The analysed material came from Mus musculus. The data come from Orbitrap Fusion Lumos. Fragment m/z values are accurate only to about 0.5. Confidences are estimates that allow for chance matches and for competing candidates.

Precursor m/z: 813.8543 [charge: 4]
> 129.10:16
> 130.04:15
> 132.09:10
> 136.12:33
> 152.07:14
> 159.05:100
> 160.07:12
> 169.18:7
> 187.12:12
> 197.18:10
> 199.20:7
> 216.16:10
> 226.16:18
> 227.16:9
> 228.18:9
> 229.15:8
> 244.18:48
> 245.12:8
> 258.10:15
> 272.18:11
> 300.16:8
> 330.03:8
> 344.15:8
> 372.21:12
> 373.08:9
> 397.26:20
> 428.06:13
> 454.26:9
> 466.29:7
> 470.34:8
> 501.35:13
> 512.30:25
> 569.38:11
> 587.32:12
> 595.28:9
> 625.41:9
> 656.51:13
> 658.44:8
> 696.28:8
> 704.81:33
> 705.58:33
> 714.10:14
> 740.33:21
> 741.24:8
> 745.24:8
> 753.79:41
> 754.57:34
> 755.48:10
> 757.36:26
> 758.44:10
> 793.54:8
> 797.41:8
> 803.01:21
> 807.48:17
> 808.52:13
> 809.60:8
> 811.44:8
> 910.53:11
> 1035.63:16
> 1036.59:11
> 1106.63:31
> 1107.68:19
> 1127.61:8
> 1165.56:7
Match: no peptide assigned